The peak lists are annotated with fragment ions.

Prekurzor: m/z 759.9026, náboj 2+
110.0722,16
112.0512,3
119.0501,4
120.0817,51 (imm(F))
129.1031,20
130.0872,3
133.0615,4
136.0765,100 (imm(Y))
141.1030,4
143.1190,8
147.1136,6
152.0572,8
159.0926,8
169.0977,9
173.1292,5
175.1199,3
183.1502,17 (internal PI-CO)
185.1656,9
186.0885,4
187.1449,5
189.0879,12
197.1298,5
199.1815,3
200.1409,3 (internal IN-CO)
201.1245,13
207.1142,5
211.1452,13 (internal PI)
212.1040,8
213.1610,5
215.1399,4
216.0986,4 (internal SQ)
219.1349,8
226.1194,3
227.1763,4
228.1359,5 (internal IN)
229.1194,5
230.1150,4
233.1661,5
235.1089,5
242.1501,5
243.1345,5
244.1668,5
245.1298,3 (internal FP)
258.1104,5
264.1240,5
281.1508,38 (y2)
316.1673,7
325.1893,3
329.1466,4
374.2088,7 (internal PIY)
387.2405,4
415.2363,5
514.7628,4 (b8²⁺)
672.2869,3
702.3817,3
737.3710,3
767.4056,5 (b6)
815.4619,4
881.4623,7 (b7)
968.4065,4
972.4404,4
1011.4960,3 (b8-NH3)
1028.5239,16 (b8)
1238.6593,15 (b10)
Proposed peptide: KYSQFINFPIYV (tentative)

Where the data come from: This one is from Mus musculus. Recorded for this sample: strain: NOD; material: pancreatic islets. Enzymatic digestion was performed using trypsin. Note that the instrument was timsTOF. The software merged each recognised isotope cluster into one peak at charge 1.